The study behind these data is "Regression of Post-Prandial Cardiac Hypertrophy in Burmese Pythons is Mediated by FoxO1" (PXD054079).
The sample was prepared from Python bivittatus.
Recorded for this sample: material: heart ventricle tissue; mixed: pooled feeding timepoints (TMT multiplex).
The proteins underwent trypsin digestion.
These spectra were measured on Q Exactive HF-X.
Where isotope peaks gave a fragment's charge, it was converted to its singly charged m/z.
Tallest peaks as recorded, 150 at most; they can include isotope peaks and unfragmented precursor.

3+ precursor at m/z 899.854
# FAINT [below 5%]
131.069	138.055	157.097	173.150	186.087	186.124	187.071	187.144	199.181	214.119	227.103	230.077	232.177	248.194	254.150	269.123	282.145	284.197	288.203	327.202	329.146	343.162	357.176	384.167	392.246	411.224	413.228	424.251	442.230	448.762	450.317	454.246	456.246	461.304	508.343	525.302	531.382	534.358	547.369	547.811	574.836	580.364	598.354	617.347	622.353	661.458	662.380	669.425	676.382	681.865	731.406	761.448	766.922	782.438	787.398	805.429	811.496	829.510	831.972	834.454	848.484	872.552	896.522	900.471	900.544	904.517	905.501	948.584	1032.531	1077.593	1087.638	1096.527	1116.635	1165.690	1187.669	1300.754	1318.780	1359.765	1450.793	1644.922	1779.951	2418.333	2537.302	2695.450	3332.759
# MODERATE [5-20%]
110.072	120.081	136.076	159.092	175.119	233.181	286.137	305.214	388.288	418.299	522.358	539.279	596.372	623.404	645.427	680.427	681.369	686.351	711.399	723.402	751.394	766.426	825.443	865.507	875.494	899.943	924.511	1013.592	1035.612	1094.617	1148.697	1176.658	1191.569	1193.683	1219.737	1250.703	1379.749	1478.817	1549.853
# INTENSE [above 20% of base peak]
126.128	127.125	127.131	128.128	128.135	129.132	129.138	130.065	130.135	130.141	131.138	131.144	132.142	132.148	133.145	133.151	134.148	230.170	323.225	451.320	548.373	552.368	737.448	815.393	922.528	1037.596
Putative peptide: YK(+304.21)DNVLGVGEVALLGQGGATK(+304.21) (99%)
Mods: a TMTpro tag on K2 and a TMTpro tag on K21; Explained intensity: 73%; Source protein: LIM and cysteine-rich domains protein 1 (LMCD1, A0A9F2W8G5); Position in protein: 184-204; Protein's organism: Python bivittatus; Precursor neutral mass: 2696.540 Da; Order taken from the database: Y1-K2
Assignments:
  131.138 tag reporter
  129.132 tag reporter
  128.135 tag reporter
  129.138 tag reporter
  128.128 tag reporter
  127.131 tag reporter
  127.125 tag reporter
  922.528 y7+
  133.145 tag reporter
  134.148 tag reporter
  451.320 y1+
  132.148 tag reporter
  130.135 tag reporter
  132.142 tag reporter
  126.128 tag reporter
  131.144 tag reporter
  130.141 tag reporter
  737.448 y5+
  133.151 tag reporter
  552.368 y2+
  1037.596 b6+
  1379.749 b10+
  680.427 y4+
  924.511 b5+
  305.214 cleaved tag
  1193.683 b8+
  1035.612 y8+
  1549.853 b12+
  136.076 imm. Y
  1250.703 b9+
  1478.817 b11+
  623.404 y3+
  825.443 b4+
  286.137 internal VGE
  1094.617 b7+
  711.399 b3+
  766.426 b12-H2O++
  865.507 y6+
  1176.658 b8-NH3+
  1148.697 y9+
  1219.737 y10+
  681.369 b10-H2O++
  596.372 b2+
  896.522 a5+
  848.484 y6-NH3+
  905.501 y7-NH3+
  904.517 y7-H2O+
  187.071 internal GE
  357.176 internal GEVA
  1644.922 b13-H2O+
  681.865 b10-H2O++ isotope
  547.811 b7++
  424.251 y6-H2O++
  214.119 internal NV
  617.347 b9-NH3++
  186.087 internal GQ
  329.146 internal DNV
  230.077 internal DN
  766.922 b12-H2O++ isotope
  731.406 b11-NH3++
  662.380 internal K(+304.21)DN
  442.230 internal DNVL
  831.972 b13++
  157.097 internal GV
  343.162 internal GVGE
  1077.593 b7-NH3+
  284.197 internal VAL
  761.448 internal K(+304.21)DNV
  534.358 y2-H2O+
  186.124 internal NV-CO
  413.228 b4++
  1165.690 a8+
  327.202 internal NVL
  454.246 b5-NH3++